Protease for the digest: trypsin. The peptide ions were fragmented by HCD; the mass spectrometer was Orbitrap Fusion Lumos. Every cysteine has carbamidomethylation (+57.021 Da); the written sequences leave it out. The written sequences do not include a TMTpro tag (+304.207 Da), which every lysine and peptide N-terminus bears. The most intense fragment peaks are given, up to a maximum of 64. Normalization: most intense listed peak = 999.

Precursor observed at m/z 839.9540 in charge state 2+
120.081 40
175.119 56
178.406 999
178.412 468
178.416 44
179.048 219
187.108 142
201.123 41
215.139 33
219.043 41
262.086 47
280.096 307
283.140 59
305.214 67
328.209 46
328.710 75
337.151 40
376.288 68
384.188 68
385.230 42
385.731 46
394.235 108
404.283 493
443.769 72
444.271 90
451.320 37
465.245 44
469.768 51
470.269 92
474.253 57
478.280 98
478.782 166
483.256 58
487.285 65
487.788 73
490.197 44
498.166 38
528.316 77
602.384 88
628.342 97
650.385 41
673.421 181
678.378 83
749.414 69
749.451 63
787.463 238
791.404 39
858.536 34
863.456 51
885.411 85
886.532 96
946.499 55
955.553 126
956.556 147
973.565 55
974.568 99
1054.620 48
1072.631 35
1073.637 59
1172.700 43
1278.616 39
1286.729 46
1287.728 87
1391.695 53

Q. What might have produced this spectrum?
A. VPTANVSVVDLTC [99%]

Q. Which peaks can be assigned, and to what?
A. {"y1": 179.048, "y2-H2O": 262.086, "y2": 280.096, "whole tag": 305.214, "a1": 376.288, "internal PTAN": 384.188, "b1": 404.283, "internal PTANV": 483.256, "y4-H2O": 490.197, "b3": 602.384, "b4": 673.421, "b5": 787.463, "a6": 858.536, "b6": 886.532, "b7-H2O": 955.553, "b7-H2O isotope": 956.556, "b7": 973.565, "b8-H2O": 1054.620, "b8": 1072.631, "b10": 1286.729}

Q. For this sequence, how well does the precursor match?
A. The computed m/z is 839.9539; the error is therefore +0.1 ppm.